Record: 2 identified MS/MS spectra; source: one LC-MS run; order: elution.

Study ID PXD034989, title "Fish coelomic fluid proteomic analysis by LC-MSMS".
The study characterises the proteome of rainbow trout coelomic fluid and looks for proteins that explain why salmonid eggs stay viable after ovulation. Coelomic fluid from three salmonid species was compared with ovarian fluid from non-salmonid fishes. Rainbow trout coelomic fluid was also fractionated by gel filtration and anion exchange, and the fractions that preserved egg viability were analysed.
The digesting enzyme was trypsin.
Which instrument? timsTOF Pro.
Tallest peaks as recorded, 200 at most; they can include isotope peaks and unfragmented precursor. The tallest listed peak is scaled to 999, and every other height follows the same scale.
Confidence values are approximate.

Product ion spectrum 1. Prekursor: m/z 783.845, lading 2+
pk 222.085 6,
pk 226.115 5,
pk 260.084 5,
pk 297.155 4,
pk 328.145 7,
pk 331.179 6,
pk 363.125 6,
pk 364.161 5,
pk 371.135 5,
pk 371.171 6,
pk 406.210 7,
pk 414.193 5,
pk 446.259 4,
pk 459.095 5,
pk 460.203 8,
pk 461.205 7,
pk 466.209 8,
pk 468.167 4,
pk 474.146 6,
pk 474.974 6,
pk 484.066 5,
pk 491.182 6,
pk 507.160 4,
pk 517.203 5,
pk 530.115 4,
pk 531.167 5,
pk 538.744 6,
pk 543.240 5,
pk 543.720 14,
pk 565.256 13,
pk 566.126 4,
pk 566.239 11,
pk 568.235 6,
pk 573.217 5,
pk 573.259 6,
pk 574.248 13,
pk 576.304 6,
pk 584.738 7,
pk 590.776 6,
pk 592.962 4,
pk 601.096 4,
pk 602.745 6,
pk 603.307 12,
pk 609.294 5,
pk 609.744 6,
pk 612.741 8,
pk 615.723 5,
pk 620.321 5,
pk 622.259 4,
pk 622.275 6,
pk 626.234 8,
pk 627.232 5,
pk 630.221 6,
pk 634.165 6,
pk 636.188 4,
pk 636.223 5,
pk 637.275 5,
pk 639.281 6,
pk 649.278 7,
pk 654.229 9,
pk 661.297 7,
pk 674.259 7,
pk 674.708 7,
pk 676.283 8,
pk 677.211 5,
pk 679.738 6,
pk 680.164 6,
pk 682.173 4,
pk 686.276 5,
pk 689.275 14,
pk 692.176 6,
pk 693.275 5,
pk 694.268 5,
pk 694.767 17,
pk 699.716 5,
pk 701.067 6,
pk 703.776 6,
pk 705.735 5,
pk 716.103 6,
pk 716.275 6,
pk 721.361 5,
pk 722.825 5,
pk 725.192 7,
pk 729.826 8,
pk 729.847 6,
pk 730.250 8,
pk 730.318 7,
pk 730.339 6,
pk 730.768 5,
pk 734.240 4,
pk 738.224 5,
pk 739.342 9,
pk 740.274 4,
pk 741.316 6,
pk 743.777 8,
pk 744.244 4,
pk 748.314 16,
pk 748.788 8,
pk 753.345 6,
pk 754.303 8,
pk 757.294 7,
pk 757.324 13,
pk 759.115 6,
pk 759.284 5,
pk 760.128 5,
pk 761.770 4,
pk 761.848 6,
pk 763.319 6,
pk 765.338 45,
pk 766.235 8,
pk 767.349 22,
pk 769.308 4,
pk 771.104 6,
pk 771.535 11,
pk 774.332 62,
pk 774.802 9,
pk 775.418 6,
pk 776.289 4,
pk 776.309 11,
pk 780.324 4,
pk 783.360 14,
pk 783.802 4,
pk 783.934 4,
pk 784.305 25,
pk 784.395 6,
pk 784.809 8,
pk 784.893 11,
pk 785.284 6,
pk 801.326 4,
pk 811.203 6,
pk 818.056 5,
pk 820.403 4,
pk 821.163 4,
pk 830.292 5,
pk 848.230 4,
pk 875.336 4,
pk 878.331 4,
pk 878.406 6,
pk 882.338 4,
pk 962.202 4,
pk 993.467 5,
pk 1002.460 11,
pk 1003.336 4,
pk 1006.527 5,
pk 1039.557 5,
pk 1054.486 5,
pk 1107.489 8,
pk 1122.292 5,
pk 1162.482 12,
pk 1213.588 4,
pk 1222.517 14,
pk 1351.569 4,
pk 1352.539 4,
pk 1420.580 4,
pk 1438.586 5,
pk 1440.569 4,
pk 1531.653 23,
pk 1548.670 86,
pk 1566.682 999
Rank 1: KSEDNDIQAC[Carbamidomethyl]GMAK, 90%
Mods: carbamidomethylation on C10; Chemical formula: C61H103N19O25S2; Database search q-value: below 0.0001; Neutral mass: 1565.675 Da
Interpreted peaks: 1566.682: parent, 765.338: y7, 748.314: y7-17, 1222.517: y11, 689.275: b6, 574.248: b5, 566.239: y5, 676.283: y12^2, 1107.489: y10, 460.203: b4, 328.145: b3-17, 406.210: y4, 331.179: y3-18, 1438.586: y13, 637.275: y6, 1351.569: y12, 1420.580: b13

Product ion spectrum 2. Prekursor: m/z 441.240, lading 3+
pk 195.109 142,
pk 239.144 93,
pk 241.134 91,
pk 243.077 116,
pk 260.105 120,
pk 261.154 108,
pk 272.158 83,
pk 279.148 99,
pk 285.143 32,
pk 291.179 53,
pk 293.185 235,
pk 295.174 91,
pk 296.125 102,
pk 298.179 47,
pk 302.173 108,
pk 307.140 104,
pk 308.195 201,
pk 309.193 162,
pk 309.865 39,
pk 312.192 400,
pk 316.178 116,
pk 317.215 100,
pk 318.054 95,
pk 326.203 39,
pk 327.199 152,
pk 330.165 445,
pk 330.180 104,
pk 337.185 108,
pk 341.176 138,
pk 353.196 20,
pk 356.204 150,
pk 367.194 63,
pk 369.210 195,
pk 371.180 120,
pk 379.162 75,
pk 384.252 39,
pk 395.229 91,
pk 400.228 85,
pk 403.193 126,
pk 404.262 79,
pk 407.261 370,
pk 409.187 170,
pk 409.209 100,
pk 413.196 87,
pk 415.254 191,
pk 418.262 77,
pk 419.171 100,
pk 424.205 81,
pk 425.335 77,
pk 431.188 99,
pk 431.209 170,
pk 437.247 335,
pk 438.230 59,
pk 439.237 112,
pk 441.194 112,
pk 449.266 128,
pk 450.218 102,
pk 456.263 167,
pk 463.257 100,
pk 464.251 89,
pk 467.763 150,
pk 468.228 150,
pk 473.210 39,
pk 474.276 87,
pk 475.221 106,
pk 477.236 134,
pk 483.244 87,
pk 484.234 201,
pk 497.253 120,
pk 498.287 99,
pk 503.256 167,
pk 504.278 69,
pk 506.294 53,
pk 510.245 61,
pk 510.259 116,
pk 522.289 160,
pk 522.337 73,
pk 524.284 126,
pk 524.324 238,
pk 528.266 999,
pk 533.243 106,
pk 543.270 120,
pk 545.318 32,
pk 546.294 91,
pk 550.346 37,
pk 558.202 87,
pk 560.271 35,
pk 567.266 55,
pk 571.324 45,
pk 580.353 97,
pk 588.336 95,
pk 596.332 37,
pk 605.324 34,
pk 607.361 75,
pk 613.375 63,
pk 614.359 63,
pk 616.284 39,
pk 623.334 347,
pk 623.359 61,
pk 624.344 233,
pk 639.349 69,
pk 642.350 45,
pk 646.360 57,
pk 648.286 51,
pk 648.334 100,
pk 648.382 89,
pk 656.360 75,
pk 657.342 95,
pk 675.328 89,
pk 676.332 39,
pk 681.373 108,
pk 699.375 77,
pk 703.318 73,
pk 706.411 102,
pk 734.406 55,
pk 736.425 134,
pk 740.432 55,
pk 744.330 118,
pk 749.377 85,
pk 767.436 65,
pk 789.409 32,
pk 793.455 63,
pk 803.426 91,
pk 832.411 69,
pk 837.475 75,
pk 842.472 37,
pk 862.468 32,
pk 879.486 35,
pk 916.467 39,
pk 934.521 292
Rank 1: MQKPTLTDIFK, 99%
Mods: none; Chemical formula: C60H100N14O17S; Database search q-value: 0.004; Neutral mass: 1320.698 Da
Interpreted peaks: 407.261: y3, 623.334: y5, 934.521: y8, 522.289: y4, 467.763: y8^2, 468.228: b4-17, 736.425: y6, 260.105: b2, 371.180: b3-17, 243.077: b2-17, 681.373: b6-18, 699.375: b6, 837.475: y7, 504.278: y4-18, 605.324: y5-18, 285.143: b5-17^2